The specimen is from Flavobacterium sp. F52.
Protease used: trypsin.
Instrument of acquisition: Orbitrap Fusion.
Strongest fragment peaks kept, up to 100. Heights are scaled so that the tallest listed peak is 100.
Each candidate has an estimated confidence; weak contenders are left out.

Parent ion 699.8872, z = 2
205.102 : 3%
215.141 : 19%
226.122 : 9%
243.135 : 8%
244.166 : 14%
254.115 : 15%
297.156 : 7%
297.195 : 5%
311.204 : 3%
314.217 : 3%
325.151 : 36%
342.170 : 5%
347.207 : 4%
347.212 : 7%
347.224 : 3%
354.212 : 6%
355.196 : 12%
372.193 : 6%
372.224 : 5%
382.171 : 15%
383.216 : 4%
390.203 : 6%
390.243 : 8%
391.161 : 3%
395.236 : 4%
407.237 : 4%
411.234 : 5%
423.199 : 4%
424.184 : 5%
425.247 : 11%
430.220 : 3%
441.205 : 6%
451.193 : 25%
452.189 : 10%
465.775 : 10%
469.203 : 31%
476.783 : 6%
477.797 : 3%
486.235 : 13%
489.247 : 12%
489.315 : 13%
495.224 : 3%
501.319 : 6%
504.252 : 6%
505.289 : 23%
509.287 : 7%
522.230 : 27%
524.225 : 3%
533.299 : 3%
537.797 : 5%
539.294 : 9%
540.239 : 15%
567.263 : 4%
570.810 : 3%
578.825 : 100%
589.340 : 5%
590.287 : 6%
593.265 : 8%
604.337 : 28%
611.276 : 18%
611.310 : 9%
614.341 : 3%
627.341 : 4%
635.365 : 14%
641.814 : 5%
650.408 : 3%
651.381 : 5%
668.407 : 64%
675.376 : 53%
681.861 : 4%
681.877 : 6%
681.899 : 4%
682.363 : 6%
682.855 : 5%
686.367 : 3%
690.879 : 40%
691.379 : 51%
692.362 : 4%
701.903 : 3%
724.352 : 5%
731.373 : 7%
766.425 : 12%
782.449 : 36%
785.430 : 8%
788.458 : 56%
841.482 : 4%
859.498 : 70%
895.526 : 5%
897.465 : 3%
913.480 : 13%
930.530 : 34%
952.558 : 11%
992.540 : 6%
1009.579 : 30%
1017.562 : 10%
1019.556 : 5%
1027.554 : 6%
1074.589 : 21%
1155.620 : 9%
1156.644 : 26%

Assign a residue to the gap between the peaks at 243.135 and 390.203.
The interval measures 147.068 and matches phenylalanine (F), residue mass 147.068.

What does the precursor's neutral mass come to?
1397.760 Da = 2 × (m/z − 1.00728).

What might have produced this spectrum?
EIFGGLNPAKQPK
Match confidence: 99%

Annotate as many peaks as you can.
a2 215.141 | b2 243.135 | y2 244.166 | internal PAK 297.195 | y3-H2O 354.212 | y3-NH3 355.196 | b3-H2O 372.193 | y3 372.224 | y7-NH3++ 383.216 | b3 390.203 | internal NPAK 411.234 | y9++ 476.783 | b5-H2O 486.235 | b5 504.252 | y10++ 505.289 | y11++ 578.825 | y12++ 635.365 | y6-NH3 651.381 | y6 668.407 | p-H2O++ 690.879 | p-NH3++ 691.379 | b7 731.373 | y7 782.449 | y8 895.526 | y9 952.558 | y10-NH3 992.540 | y10 1009.579 | b10 1027.554 | b11 1155.620 | y11 1156.644

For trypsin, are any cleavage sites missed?
The enzyme failed to cut after K10, giving a count of 1.